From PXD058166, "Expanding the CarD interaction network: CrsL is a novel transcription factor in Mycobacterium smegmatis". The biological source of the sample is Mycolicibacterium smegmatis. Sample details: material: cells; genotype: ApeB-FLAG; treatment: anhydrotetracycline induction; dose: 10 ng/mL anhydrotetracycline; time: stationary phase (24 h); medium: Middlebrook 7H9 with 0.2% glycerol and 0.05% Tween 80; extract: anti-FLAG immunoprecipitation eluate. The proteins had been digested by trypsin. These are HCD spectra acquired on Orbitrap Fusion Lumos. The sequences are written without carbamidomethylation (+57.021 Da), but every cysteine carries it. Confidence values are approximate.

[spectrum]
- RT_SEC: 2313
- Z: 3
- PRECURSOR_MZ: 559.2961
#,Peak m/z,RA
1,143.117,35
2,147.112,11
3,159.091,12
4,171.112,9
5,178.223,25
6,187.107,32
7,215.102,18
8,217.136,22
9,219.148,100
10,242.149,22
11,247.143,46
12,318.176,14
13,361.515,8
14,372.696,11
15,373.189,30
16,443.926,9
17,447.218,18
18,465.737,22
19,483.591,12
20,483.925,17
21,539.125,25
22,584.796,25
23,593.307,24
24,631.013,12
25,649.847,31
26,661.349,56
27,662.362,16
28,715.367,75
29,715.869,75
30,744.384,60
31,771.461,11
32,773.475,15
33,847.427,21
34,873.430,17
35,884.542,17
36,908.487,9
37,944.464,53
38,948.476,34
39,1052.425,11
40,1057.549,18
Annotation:
mz,ion
147.112,y1
744.384,y6
372.696,y6++
873.430,y7
944.464,y8
1057.549,y9
593.307,y10++
649.847,y11++
715.367,y12++
247.143,b2
584.796,y10-NH3++
219.148,a2
242.149,int(IQ)
373.189,int(MIQ)
715.869,y12++ 13C
Interpretation: FVMIQLAEPEKNEK
Match confidence: near certain
Chemical formula: C75H122N18O23S | Calculated mass: 1674.8651 Da | Precursor error: +0.8 ppm | Intensity explained: 56% | Backbone bonds with an ion: 8 of 13 | Residues the ladder does not order: F1-V2, P9-E13
Apparently also in the isolation window: GLTWTIEGNK [z=2] - b2 171.112, y3 318.176, y4 447.218, y6 661.349, y7 847.427, y8 948.476